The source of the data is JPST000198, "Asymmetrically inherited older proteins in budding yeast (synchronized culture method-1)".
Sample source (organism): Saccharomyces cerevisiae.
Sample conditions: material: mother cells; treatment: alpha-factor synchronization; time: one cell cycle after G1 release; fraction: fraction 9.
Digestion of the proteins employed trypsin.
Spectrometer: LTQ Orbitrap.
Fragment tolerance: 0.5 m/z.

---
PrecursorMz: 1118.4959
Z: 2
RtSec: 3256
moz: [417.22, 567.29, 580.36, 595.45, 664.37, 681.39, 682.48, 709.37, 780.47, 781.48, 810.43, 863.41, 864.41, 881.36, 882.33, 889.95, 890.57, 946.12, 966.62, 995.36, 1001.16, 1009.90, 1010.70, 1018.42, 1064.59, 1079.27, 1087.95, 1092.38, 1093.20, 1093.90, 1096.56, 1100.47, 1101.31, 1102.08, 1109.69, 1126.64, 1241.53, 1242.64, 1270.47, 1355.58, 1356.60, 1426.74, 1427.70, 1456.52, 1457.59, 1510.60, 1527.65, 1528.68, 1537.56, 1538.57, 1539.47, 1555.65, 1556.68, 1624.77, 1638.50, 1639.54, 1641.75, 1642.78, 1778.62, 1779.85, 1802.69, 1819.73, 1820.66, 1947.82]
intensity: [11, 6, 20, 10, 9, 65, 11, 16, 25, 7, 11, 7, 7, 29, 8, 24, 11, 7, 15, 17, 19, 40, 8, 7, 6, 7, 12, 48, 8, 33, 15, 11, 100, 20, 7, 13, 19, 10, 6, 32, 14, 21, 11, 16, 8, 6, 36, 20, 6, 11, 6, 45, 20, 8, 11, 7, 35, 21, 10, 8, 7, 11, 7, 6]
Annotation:
y3	417.22
a5	567.29
y4	580.36
b5	595.45
y5-NH3	664.37
y5	681.39
y5+i	682.48
b6	709.37
y6	780.47
y6+i	781.48
b7	810.43
b8-H2O	863.41
b8	881.36
b8+i	882.33
y14^2	889.95
y7	966.62
b9	995.36
y16^2	1018.42
y8	1126.64
y9	1241.53
y9+i	1242.64
b11	1270.47
y10	1355.58
y10+i	1356.60
y11	1426.74
y11+i	1427.70
b12	1456.52
b12+i	1457.59
y12-NH3	1510.60
y12	1527.65
y12+i	1528.68
b13-H2O	1537.56
b13-NH3	1538.57
b13-NH3+i	1539.47
b13	1555.65
b13+i	1556.68
y13-NH3	1624.77
y13	1641.75
y13+i	1642.78
b15-NH3	1802.69
b15	1819.73
b15+i	1820.66
b16	1947.82
Best candidate: TVQEHNTANDC[Carbamidomethyl]WVTYQNR (prob. 99%)
Modified residues: carbamidomethylation on C11 | Precursor mass error: +0.4 ppm | Intensity explained: 64% | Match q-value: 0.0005 | Protein match: Ceramide very long chain fatty acid hydroxylase SCS7 (SCS7, Q03529) | Species: Saccharomyces cerevisiae | Observed mass: 2234.977 Da | Order taken from the database: T1-V2, Q3-E4, N17-R18